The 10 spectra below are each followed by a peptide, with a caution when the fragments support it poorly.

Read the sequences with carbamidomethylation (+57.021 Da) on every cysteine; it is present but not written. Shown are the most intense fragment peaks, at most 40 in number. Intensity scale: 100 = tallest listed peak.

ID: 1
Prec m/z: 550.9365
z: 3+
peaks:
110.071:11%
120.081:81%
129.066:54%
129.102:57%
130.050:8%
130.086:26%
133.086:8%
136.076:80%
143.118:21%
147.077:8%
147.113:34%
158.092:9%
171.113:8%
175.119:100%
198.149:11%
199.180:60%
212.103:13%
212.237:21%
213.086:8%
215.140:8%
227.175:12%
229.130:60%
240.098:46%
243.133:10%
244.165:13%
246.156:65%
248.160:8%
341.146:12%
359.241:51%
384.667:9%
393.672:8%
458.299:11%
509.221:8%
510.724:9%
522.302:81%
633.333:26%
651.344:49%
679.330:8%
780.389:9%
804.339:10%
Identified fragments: nothing assigned
Proposed sequence: none found
Neutral mass: 1649.788 Da

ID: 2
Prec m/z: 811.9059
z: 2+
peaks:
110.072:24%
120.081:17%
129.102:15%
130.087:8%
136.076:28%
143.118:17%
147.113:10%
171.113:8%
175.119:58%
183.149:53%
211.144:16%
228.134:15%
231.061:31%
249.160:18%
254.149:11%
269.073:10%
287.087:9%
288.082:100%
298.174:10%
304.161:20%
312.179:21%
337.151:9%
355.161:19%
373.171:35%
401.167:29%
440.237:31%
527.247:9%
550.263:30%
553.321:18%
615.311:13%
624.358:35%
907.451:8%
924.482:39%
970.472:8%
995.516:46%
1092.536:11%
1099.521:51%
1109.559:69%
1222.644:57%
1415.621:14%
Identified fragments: nothing assigned
Proposed sequence: none found
Neutral mass: 1621.797 Da

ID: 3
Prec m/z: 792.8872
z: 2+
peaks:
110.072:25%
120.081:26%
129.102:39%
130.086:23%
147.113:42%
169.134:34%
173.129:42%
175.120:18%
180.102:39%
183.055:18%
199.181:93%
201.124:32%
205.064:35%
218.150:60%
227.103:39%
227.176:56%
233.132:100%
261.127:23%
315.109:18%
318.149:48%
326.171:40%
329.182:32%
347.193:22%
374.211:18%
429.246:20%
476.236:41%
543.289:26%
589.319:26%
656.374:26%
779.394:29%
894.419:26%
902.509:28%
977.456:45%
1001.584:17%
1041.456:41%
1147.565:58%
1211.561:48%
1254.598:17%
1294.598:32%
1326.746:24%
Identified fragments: nothing assigned
Proposed sequence: unidentified
Neutral mass: 1583.760 Da

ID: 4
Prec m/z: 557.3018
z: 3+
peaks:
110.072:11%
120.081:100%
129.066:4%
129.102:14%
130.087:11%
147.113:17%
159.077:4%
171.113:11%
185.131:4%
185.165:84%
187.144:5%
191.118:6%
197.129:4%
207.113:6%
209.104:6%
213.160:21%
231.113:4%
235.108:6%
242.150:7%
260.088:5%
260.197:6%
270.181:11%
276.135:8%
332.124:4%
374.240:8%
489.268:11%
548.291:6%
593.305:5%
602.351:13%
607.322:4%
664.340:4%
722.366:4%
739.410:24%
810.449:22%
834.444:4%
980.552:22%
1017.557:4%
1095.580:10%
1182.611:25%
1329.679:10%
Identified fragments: 147.11 y1, 260.20 y2, 1329.68 y13, 213.16 b2, 129.10 y1-H2O, 130.09 y1-NH3, 548.29 b5-NH3, 185.17 a2, 110.07 immonium H
Proposed sequence: IVQHSSPNKSSSSALK, probability 80%
Neutral mass: 1668.884 Da

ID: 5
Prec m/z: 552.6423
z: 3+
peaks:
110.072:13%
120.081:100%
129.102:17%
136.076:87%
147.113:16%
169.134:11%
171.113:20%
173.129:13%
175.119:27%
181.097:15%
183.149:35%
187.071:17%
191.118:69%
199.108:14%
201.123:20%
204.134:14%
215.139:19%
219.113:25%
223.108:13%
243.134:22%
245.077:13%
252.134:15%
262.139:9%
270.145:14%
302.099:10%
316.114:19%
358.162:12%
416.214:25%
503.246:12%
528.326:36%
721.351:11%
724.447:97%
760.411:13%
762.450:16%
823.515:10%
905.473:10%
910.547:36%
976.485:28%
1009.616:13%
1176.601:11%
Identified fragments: 175.12 y1, 528.33 y4, 724.45 y6, 823.52 y7, 910.55 y8, 1009.62 y9, 219.11 b2, 191.12 a2, 187.07 int AD, 215.14 int EL-CO, 243.13 int EL, 245.08 int DE, 316.11 int ADE, 358.16 int DEL, 120.08 immonium F
Proposed sequence: AFADELVSVPVPQKR, probability 99%
Mods: none
Mass error: +0.5 ppm
Cleavages seen: 7 of 14
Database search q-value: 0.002
Neutral mass: 1654.905 Da

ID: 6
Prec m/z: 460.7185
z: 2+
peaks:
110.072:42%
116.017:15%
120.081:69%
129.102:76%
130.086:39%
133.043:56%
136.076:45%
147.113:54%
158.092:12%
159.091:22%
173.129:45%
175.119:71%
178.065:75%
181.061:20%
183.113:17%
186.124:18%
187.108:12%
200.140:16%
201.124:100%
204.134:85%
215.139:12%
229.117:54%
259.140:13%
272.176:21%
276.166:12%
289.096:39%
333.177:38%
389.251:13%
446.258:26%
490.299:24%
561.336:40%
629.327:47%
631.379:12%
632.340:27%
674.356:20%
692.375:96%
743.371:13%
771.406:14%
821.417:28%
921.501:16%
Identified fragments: 147.11 y1, 204.13 y2, 333.18 y3, 446.26 y4, 632.34 y5, 289.10 b2, 129.10 y1-H2O, 130.09 y1-NH3, 186.12 y2-H2O, 187.11 y2-NH3, 743.37 y6-NH3, 133.04 a1, 159.09 immonium W
Proposed sequence: CQWLEGK, probability 90%
Mods: only the fixed ones
Mass error: +0.3 ppm
Cleavages seen: 5 of 6
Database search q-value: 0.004
Neutral mass: 919.422 Da

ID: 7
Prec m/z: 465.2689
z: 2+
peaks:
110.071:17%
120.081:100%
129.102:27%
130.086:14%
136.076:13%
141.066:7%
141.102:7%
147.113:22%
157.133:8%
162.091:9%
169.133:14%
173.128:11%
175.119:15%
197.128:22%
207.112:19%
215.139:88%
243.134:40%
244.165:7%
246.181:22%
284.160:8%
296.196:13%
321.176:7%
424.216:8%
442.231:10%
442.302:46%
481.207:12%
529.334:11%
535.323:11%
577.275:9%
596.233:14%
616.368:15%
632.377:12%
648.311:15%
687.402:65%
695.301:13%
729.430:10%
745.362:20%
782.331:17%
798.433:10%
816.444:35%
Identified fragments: 147.11 y1, 246.18 y2, 442.30 y4, 529.33 y5, 616.37 y6, 687.40 y7, 816.44 y8, 243.13 b2, 129.10 y1-H2O, 130.09 y1-NH3, 798.43 y8-H2O, 215.14 a2, 169.13 int PV-CO, 197.13 int PV, 284.16 int SPV, 296.20 int PVV
Proposed sequence: IEASSPVVK, probability 99%
Mods: none
Mass error: +0.3 ppm
Cleavages seen: 7 of 8
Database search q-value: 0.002
Neutral mass: 928.523 Da

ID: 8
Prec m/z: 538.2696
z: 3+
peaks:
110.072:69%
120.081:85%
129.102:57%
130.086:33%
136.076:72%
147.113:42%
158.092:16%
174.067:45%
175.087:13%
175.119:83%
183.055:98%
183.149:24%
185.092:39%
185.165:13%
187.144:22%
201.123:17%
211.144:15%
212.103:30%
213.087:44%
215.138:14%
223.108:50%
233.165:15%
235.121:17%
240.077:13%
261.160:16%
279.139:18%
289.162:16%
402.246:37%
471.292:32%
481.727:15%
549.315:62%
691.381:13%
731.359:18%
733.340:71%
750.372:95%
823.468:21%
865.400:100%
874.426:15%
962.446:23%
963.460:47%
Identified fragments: 147.11 y1, 185.09 b2, 731.36 b7, 733.34 b14^2+, 129.10 y1-H2O, 130.09 y1-NH3, 120.08 immonium F
Proposed sequence: SPKETSTGFNKNSSK at M+1, probability 15%; RFESAELEELYAR, probability 10%
Different peptides fit this precursor.
Neutral mass: 1611.787 Da (M+1 peak)

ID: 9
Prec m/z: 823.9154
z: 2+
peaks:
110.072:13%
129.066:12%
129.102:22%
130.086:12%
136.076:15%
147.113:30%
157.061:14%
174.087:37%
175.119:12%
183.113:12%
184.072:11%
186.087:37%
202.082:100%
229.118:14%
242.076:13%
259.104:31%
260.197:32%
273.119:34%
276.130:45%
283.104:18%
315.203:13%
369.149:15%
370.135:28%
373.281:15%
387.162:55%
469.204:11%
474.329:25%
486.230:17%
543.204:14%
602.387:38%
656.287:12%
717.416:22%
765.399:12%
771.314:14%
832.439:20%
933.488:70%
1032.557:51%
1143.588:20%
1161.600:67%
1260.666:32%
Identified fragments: 147.11 y1, 1161.60 y10, 129.10 y1-H2O, 130.09 y1-NH3, 1143.59 y10-H2O
Proposed sequence: NIEESSKINLENEK, probability 50%
Neutral mass: 1645.816 Da

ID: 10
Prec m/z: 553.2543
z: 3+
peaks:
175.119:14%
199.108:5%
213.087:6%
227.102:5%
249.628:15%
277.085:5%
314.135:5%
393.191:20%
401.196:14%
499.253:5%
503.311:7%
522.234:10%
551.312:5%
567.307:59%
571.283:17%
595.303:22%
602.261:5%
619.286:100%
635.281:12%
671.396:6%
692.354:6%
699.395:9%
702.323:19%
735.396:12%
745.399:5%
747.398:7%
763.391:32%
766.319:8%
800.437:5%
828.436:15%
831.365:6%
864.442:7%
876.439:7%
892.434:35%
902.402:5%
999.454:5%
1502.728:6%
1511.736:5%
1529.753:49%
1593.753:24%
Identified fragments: 175.12 y1, 393.19 y3, 522.23 y4, 619.29 y5, 766.32 y6, 401.20 b3, 249.63 b4^2+, 595.30 b5, 692.35 b6, 763.39 b7, 892.43 b8, 602.26 y5-NH3, 702.32 y6-CH4SO, 831.37 y7-CH4SO, 902.40 y8-CH4SO, 999.45 y9-CH4SO, 699.40 b7-CH4SO, 828.44 b8-CH4SO, 567.31 a5, 735.40 a7, 864.44 a8, 199.11 int PE-CO, 227.10 int PE, 277.09 int EM[+15.9949], 314.14 int PES
Proposed sequence: M[+15.9949]PRPPPAEM[+15.9949]PESMR, probability 99%
Mods: oxidation on M1 and oxidation on M9
Mass error: -0.7 ppm
Cleavages seen: 10 of 13
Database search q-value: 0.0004
Neutral mass: 1656.741 Da

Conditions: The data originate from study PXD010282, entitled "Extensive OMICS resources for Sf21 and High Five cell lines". Species in the dataset: Spodoptera frugiperda and Trichoplusia ni. Cleaved with trypsin. Fragment peaks have been charge-reduced to 1+ wherever their charge could be determined.